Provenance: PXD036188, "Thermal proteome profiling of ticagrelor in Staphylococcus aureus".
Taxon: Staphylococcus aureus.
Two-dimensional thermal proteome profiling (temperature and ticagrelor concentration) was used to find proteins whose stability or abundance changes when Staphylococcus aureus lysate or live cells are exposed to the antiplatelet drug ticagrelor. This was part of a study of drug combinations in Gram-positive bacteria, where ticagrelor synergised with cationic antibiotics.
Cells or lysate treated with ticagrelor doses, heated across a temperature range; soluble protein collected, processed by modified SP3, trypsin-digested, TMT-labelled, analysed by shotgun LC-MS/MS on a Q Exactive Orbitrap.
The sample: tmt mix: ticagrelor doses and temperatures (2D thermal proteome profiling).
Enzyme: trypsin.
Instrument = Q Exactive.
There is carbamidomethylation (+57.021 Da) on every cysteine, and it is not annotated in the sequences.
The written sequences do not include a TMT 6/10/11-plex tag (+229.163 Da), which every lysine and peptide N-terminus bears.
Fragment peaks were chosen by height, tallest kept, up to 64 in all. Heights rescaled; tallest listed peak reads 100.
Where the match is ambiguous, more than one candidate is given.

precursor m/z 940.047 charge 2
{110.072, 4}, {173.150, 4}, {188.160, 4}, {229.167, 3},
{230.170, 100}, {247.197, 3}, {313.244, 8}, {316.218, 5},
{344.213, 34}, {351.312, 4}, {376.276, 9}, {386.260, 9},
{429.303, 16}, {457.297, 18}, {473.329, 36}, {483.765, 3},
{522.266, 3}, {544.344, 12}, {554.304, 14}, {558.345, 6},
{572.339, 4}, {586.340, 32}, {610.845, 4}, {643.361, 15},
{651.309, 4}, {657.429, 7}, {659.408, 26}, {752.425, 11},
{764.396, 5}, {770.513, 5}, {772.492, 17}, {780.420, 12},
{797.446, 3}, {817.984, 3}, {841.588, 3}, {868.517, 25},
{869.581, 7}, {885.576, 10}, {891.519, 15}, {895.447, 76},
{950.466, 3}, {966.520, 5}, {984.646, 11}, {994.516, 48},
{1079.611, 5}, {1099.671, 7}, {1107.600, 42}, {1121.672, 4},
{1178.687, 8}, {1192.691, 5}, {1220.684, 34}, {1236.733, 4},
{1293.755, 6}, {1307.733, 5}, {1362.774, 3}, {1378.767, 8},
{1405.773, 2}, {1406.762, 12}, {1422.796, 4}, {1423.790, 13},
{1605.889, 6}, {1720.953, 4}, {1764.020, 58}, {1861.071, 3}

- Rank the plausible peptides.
  NIEGHDVLLWKP
Confidence: 0.99

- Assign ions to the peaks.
  110.072 (Imm-H); 230.170 (tag ion); 316.218 (a1); 344.213 (b1); 429.303 (a2); 457.297 (b2); 473.329 (y2); 544.344 (WK internal); 554.304 (b8++); 558.345 (a3); 586.340 (b3); 610.845 (b9++); 643.361 (b4); 657.429 (LWK internal); 659.408 (y3); 752.425 (a5); 770.513 (LLWK internal); 772.492 (y4); 780.420 (b5); 885.576 (y5); 895.447 (b6); 966.520 (a7); 984.646 (y6); 994.516 (b7); 1079.611 (a8); 1099.671 (y7); 1107.600 (b8); 1192.691 (a9); 1220.684 (b9); 1236.733 (y8); 1293.755 (y9); 1378.767 (a10); 1405.773 (y10-NH3); 1406.762 (b10); 1422.796 (y10); 1764.020 (b11)